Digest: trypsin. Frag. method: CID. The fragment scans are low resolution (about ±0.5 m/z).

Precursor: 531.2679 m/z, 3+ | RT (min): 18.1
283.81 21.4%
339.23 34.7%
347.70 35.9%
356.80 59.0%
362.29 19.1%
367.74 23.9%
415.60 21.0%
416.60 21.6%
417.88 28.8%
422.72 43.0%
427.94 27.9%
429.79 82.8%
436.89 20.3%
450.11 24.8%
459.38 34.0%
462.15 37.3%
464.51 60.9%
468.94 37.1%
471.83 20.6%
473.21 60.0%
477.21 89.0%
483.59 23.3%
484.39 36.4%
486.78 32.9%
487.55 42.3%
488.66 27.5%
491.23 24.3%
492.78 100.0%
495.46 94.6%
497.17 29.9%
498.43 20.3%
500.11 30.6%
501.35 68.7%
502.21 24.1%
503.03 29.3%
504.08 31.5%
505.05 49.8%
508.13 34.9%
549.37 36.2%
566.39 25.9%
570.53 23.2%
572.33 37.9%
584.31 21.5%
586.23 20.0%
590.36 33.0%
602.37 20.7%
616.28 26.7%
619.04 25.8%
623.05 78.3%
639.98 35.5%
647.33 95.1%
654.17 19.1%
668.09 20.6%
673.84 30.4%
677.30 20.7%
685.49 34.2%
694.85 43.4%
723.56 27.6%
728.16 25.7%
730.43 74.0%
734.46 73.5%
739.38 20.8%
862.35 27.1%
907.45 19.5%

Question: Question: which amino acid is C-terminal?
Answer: Lysine (K).

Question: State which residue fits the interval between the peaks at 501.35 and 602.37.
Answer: With a residue mass of 101.05, threonine (T) matches the gap of 101.02.

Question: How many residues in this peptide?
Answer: Its length is 15 residues.

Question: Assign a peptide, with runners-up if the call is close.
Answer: KVDGTTQQSGIENSK - 0.99

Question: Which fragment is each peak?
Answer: 647.33: y6+, 477.21: y4+, 429.79: b8++, 623.05: b12++, 730.43: b7+, 734.46: y7+, 501.35: b5+, 473.21: b9++, 590.36: y5+, 723.56: b14++ or y14-H2O++, 862.35: y8+, 502.21: b5+ isotope, 367.74: y7++, 584.31: b6-H2O+, 602.37: b6+

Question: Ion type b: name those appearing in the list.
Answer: b5, b6, b7, b8, b9 and b12.